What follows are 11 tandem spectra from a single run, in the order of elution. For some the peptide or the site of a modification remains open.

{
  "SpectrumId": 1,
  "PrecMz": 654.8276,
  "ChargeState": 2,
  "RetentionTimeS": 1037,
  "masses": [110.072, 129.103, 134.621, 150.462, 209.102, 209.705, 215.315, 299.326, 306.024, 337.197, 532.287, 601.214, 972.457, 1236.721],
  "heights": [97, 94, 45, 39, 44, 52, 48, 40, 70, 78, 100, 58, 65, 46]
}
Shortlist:
1) KAHHAAC[Carbamidomethyl]KEEK (tentative)
Explained peaks:
  110.07 immonium H
  129.10 y1-H2O
  337.20 b3
  972.46 y8

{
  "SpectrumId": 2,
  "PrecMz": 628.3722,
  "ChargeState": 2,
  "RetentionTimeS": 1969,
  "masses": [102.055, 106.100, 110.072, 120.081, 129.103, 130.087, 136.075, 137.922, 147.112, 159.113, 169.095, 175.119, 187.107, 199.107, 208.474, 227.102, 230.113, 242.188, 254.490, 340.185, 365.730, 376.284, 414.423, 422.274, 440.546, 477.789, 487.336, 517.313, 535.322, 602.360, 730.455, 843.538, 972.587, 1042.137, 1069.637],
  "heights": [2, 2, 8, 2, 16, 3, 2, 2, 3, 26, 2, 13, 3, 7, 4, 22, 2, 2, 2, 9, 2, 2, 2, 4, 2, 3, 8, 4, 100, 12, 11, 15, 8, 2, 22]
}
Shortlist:
1) SVPELKDALKR (firm)
Modifications: none | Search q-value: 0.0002
Explained peaks:
  535.32 y9++
  159.11 a2
  1069.64 y9
  227.10 internal PE
  843.54 y7
  175.12 y1
  602.36 y5
  730.46 y6
  340.19 internal PEL
  972.59 y8
  487.34 y4
  199.11 internal PE-CO
  422.27 y7++
  187.11 b2
  477.79 y8-H2O++
  242.19 internal LK
  102.06 immonium E
  365.73 y6++
  169.10 b2-H2O

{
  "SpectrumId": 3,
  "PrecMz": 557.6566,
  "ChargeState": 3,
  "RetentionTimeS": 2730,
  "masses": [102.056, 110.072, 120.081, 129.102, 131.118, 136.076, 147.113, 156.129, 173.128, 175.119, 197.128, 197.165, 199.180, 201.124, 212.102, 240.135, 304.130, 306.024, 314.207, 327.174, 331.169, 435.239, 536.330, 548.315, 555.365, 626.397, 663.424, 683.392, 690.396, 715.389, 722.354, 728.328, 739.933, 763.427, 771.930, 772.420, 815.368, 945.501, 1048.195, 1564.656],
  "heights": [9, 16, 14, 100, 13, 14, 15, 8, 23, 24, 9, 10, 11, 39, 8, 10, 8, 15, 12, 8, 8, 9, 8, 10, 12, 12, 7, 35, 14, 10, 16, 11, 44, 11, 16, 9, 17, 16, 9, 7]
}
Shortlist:
1) KINRPMLQAALM[Oxidation]LR (good)
Modifications: oxidation on M12 | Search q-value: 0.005
Explained peaks:
  739.93 b13-H2O++
  683.39 y12-CH4SO++
  175.12 y1
  771.93 y13++
  690.40 y6
  626.40 y6-CH4SO
  763.43 y13-NH3++
  715.39 y12++
  548.32 y4
  435.24 y3

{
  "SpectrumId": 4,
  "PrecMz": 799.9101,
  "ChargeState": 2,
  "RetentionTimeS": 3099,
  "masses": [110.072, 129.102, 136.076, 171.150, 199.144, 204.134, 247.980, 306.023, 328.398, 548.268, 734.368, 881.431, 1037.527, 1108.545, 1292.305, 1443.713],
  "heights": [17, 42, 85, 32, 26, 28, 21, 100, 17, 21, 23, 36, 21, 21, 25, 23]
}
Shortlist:
1) VVYEAGVFSVTAGDGK (good)
Modifications: none | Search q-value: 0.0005
Explained peaks:
  136.08 immonium Y
  129.10 y1-H2O
  881.43 y9
  171.15 a2
  204.13 y2
  199.14 b2
  734.37 y8
  548.27 y6
  1037.53 y11

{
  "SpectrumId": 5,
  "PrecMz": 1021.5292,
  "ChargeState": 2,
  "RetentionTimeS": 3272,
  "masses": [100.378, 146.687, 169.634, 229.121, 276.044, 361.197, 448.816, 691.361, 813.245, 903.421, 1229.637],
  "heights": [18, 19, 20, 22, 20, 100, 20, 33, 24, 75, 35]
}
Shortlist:
1) EVLASEAILNVPDKSDWR (good)
Modifications: none | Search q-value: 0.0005
Explained peaks:
  361.20 y2
  903.42 y7
  1229.64 y10
  691.36 y5
  229.12 b2

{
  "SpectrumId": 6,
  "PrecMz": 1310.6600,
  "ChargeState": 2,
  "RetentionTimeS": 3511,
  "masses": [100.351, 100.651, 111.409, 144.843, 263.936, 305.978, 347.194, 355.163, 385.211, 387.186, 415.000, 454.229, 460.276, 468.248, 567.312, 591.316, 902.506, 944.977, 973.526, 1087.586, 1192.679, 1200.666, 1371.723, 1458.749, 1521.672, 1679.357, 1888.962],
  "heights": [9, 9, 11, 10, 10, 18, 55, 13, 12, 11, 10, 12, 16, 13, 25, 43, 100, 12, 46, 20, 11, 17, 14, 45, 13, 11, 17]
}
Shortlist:
1) VVDASIM[Oxidation]PSM[Oxidation]VSGNLNAPTIMIAEK (good)
Modifications: oxidation on M7 and oxidation on M10 | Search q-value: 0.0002
Explained peaks:
  902.51 y8
  347.19 y3
  973.53 y9
  1458.75 y14
  591.32 y5
  567.31 b6-H2O
  1087.59 y10
  1200.67 y11
  1888.96 y18
  460.28 y4
  1371.72 y13
  944.98 y18++
  385.21 b4
  454.23 b5-H2O
  387.19 internal DASI

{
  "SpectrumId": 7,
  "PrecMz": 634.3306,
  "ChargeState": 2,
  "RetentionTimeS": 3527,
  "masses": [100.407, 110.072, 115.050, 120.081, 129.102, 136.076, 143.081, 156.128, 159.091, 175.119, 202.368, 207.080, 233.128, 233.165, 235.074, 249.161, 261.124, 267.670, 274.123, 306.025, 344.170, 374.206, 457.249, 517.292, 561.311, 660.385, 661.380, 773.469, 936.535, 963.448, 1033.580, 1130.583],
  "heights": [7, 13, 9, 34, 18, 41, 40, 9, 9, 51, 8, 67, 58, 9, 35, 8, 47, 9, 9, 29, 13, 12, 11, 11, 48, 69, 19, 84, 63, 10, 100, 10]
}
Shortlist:
1) M[Oxidation]SPYLVSLWR (firm)
Modifications: oxidation on M1 | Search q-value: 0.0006
Explained peaks:
  1033.58 y8
  773.47 y6
  660.39 y5
  207.08 a2
  936.54 y7
  233.13 internal PY-CO
  175.12 y1
  561.31 y4
  261.12 internal PY
  136.08 immonium Y
  235.07 b2
  344.17 y2-NH3
  374.21 internal PYL
  457.25 y3-NH3
  517.29 y8++
  159.09 immonium W

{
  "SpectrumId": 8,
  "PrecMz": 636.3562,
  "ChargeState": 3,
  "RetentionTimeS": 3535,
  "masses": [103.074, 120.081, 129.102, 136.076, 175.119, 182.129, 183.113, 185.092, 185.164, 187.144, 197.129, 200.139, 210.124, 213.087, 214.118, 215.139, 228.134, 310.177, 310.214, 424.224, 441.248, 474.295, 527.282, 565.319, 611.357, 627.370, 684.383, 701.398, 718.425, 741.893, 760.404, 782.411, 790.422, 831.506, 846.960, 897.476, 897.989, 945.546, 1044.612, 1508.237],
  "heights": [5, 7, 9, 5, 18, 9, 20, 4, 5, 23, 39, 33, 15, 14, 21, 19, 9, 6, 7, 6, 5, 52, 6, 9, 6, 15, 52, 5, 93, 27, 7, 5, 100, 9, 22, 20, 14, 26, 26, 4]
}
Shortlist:
1) ITLPDFTGDLRIPHVGR (firm)
Modifications: none | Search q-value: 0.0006
Explained peaks:
  790.42 y14++
  474.30 y8++
  684.38 y12++
  197.13 b2-H2O
  741.89 y13++
  1044.61 y9-H2O
  187.14 a2
  846.96 y15++
  897.48 y16++
  215.14 b2
  175.12 y1
  213.09 internal PD
  565.32 y5
  310.21 b3-H2O
  120.08 immonium F
  527.28 y14+++
  185.09 internal PD-CO

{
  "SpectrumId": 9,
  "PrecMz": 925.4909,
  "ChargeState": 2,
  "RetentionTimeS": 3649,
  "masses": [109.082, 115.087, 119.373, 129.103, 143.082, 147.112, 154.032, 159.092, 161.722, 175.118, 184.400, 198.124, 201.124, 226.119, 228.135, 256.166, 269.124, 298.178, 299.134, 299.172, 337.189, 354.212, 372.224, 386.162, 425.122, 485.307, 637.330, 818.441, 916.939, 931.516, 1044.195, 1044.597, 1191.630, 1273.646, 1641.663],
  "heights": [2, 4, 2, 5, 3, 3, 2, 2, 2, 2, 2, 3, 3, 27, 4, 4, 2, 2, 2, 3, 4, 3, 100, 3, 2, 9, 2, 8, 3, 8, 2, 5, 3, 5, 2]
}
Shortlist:
1) AALSGGTTM[Oxidation]IIDFAIPQK (firm)
Modifications: oxidation on M9 | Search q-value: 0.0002
Explained peaks:
  372.22 y3
  226.12 internal PQ
  485.31 y4
  818.44 y7
  931.52 y8
  129.10 y1-H2O
  1044.60 y9
  256.17 b3
  115.09 a2
  354.21 y3-H2O
  198.12 internal PQ-CO
  143.08 b2
  1191.63 y10
  147.11 y1
  201.12 internal LS

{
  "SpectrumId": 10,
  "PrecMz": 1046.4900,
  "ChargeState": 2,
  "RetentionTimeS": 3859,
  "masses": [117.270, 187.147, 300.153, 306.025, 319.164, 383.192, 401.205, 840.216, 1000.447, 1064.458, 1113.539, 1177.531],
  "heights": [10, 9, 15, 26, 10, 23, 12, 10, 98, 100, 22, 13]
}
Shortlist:
1) GEITLSQWIPLM[Oxidation]EENC[Carbamidomethyl]R (good)
Modifications: oxidation on M12 and carbamidomethylation on C16 | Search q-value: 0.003
Explained peaks:
  1064.46 y8
  1000.45 y8-CH4SO
  383.19 b4-H2O
  1113.54 y9-CH4SO
  300.15 b3
  1177.53 y9
  401.21 b4

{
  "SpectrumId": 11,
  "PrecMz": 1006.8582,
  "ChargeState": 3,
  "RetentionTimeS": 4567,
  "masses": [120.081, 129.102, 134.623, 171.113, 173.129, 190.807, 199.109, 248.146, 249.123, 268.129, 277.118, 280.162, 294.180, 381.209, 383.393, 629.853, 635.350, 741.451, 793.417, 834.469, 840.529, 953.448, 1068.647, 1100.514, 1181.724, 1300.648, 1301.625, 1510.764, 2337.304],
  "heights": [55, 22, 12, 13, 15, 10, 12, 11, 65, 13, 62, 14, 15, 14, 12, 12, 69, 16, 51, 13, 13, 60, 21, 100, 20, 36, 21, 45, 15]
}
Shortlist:
1) FEPTSILQTLSKYPITVFC[Carbamidomethyl]SAPTVYR (good)
Modifications: carbamidomethylation on C19 | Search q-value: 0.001
Explained peaks:
  1100.51 y9
  635.35 y5
  249.12 a2
  277.12 b2
  953.45 y8
  120.08 immonium F
  793.42 y7
  1510.76 y13
  171.11 internal PT-CO
  199.11 internal PT

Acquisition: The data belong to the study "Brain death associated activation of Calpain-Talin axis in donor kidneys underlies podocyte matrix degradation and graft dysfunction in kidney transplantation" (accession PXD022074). Source species: Homo sapiens. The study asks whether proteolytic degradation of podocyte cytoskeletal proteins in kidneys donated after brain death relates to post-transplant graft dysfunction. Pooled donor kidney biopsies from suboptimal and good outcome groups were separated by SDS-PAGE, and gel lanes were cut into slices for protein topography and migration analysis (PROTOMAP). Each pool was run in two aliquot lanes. The sample: run type: fraction series; material: kidney cortex biopsy, pooled; fraction: gel slice 12. Digested with trypsin. Which instrument? Q Exactive HF.